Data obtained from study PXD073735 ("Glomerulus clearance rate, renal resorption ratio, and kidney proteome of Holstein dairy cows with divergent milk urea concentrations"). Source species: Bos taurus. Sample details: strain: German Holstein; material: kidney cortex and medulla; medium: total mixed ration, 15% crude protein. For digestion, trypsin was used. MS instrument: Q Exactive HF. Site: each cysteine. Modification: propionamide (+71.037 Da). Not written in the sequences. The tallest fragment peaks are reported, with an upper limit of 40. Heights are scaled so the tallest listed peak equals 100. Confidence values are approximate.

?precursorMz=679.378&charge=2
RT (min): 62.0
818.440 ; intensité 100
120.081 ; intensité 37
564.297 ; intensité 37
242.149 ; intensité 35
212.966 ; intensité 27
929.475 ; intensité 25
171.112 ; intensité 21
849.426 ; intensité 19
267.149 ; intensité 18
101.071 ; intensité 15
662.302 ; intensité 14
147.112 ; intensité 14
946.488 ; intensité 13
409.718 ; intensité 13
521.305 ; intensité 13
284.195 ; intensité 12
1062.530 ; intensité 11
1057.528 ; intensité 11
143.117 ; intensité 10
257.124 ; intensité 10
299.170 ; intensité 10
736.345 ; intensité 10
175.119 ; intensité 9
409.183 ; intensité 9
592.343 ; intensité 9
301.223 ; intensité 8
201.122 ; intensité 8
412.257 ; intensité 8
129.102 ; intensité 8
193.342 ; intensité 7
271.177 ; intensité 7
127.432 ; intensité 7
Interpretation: GLLQQPEAGGIFK - 0.99
Mods: none
Formula: C62H100N16O18
Theoretical neutral mass: 1356.7402 Da
Explained intensity: 66%
Measured neutral mass: 1356.741 Da
Residues the ladder does not order: G1-L2, P6-E7, G9-F12
Fragment matches:
* 147.11 = y1
* 521.31 = y5
* 592.34 = y6
* 818.44 = y8
* 409.72 = y8++
* 946.49 = y9
* 171.11 = b2
* 284.20 = b3
* 412.26 = b4
* 129.10 = y1-H2O
* 929.48 = y9-NH3
* 1057.53 = y10-NH3
* 143.12 = a2
* 242.15 = LQ internal
* 257.12 = QQ internal
* 299.17 = AGGI internal
* 101.07 = Imm-Q
* 120.08 = Imm-F